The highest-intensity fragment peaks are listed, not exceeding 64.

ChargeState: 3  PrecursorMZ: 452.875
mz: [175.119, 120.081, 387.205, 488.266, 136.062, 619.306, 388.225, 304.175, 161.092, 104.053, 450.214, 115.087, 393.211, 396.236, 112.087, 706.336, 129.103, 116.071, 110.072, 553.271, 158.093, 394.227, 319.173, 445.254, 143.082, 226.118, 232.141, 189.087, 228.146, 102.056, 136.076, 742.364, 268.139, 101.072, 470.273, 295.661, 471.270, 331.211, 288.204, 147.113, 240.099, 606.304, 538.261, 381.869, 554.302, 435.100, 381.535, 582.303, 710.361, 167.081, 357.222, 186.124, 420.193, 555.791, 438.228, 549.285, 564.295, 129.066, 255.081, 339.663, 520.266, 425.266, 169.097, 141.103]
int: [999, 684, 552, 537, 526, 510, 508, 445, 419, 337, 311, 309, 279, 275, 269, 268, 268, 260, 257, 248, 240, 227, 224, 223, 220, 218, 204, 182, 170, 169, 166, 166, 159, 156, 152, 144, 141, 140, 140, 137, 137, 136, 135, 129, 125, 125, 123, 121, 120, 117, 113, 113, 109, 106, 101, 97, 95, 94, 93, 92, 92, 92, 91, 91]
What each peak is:
| m/z | ion |
|---|---|
| 175.12 | y1 |
| 104.05 | M immonium |
| 450.21 | y4 |
| 396.24 | b4-H3PO4 |
| 112.09 | R-NH3 immonium |
| 158.09 | y1-NH3 |
| 319.17 | y3 |
| 228.15 | b2 |
| 102.06 | E immonium |
| 101.07 | Q immonium |
| 606.30 | y6 |
| 710.36 | b7-H3PO4 |
| 549.29 | y5 |
Top hit: RAS[+79.9663]VQEGVMGSR [99%]
Mods: phosphorylation on S3
Formula: C50H90N19O21PS
From protein: Vacuolar membrane-associated protein iml1 (iml1, Q7S9J6)
Protein's organism: Neurospora crassa
Observed mass: 1355.603 Da

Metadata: The sample was taken from Neurospora crassa. The proteins were cleaved with trypsin. Run on Q Exactive.